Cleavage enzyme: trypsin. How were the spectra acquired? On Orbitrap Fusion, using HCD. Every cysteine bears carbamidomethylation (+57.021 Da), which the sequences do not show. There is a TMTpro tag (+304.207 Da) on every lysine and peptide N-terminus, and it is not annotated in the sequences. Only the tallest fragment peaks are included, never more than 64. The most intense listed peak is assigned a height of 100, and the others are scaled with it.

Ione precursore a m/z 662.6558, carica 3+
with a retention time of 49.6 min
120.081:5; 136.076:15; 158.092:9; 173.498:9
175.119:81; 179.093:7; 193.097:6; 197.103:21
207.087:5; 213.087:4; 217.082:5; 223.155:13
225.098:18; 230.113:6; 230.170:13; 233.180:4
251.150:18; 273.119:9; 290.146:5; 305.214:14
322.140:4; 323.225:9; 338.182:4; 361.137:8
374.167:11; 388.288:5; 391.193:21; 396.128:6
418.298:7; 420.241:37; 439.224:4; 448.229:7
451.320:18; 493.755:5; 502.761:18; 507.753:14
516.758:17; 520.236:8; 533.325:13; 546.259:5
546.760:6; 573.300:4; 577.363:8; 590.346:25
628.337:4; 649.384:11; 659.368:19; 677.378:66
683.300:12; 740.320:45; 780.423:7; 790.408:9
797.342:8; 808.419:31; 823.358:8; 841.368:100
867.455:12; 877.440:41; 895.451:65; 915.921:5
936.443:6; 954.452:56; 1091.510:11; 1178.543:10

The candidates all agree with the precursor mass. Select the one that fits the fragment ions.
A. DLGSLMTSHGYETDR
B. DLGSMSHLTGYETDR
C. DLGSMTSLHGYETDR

B, which is DLGSMSHLTGYETDR. Tally of matched b and y ions: 10 for A, 19 for B and 12 for C.

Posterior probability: 0.99
Assignments: {"Y immonium": 136.076, "y1-NH3": 158.092, "y1": 175.119, "internal SH-CO": 197.103, "internal SH-H2O": 207.087, "internal TD": 217.082, "internal HL-CO": 223.155, "internal SH": 225.098, "internal HL": 251.150, "y2-NH3": 273.119, "y2": 290.146, "intact tag": 305.214, "internal TGY": 322.140, "internal SHL": 338.182, "y3-NH3": 374.167, "y3": 391.193, "b1": 420.241, "b7-H2O++": 507.753, "b7++": 516.758, "y4": 520.236, "b2": 533.325, "y9++": 546.259, "y9++ M+1": 546.760, "b8++": 573.300, "b3": 590.346, "a4": 649.384, "b4-H2O": 659.368, "b4": 677.378, "y5": 683.300, "y6": 740.320, "a5": 780.423, "b5-H2O": 790.408, "b5": 808.419, "y7-H2O": 823.358, "y7": 841.368, "a6": 867.455, "b6-H2O": 877.440, "b6": 895.451, "y8-H2O": 936.443, "y8": 954.452, "y9": 1091.510, "y10": 1178.543}